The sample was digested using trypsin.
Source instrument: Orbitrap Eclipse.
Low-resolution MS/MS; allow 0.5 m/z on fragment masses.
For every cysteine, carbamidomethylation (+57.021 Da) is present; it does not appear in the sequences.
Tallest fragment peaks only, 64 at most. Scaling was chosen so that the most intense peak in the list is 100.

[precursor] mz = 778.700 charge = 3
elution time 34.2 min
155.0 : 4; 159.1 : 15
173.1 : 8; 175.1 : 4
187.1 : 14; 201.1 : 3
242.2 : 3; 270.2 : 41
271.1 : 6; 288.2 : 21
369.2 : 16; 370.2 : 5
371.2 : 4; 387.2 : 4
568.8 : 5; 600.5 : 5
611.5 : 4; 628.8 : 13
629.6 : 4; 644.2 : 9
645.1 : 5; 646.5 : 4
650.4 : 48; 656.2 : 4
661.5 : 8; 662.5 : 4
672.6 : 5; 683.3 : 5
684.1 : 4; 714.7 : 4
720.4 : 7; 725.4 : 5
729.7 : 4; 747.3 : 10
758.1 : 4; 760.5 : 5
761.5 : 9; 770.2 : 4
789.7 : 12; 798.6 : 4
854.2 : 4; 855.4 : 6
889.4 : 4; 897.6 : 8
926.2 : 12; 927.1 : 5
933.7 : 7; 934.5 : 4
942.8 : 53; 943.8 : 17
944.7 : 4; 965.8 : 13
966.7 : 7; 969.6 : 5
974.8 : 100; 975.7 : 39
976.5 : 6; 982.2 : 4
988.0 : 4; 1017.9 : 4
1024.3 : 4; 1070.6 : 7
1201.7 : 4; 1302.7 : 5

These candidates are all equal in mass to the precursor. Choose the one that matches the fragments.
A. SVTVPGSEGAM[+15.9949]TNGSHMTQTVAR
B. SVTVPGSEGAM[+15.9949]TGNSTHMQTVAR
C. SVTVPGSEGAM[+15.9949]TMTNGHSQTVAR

C.

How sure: probable
Lower-ranked matches: SVTVPGSEGAMTM[+15.9949]TNGHSQTVAR, unlikely
Fragment annotation for the first candidate:
m/z 159.1: a2
m/z 173.1: y3^2
m/z 175.1: y1
m/z 187.1: b2
m/z 270.2: b3-18
m/z 288.2: b3
m/z 369.2: b4-18
m/z 370.2: b4-18+i
m/z 387.2: b4
m/z 644.2: y19-18^3 or y6-17
m/z 650.4: y19^3
m/z 661.5: y6
m/z 662.5: y6+i
m/z 725.4: y13^2
m/z 789.7: y15^2
m/z 798.6: y7
m/z 854.2: y16^2
m/z 855.4: y8
m/z 897.6: y17^2
m/z 926.2: y18^2
m/z 965.8: y19-18^2 or y19-17^2
m/z 969.6: y9
m/z 974.8: y19^2
m/z 1024.3: y20^2
m/z 1070.6: y10
m/z 1201.7: y11
m/z 1302.7: y12